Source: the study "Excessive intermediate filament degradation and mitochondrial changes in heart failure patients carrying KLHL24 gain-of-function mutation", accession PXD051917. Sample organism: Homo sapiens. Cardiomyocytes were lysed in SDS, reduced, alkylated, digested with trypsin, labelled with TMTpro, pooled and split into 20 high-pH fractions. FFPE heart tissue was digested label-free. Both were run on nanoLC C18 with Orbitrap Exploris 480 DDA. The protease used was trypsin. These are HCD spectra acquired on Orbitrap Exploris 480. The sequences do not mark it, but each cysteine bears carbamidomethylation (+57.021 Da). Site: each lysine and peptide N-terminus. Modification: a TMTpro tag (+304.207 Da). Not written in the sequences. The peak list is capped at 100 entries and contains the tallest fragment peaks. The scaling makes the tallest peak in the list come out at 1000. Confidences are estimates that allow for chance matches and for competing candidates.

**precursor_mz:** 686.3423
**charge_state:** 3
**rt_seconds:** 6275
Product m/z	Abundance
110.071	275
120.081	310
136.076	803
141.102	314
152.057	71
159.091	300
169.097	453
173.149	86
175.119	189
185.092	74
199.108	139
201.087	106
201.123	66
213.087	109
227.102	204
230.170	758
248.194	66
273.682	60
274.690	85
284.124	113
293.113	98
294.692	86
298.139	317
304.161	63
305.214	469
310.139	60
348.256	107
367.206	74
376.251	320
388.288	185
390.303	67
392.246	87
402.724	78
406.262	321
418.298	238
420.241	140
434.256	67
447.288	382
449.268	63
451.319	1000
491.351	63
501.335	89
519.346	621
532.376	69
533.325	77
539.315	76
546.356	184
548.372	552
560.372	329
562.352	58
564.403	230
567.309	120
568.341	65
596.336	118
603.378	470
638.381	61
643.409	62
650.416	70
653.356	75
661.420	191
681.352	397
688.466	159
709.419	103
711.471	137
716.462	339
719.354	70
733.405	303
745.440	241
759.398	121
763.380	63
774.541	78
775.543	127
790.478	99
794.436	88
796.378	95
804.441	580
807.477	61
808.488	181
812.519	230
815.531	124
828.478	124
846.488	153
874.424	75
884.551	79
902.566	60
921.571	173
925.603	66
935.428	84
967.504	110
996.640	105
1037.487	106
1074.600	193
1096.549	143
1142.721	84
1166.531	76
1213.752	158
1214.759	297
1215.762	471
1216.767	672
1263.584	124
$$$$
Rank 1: DFNLPEYDLNVEER (prob. 90%)
Precursor mass error: -1.1 ppm; Protein: Erbin (ERBIN, Q96RT1); Measured neutral mass: 2056.005 Da; Residues whose order the peaks leave open: L9-E12
Annotation: 120.081 [F immonium]; 136.076 [Y immonium]; 175.119 [y1]; 304.161 [y2]; 305.214 [tag ion]; 392.246 [a1]; 420.241 [b1]; 539.315 [a2]; 567.309 [b2]; 653.356 [a3]; 681.352 [b3]; 759.398 [y6]; 794.436 [b4]; 874.424 [y7]; 1037.487 [y8]; 1166.531 [y9]; 1263.584 [y10]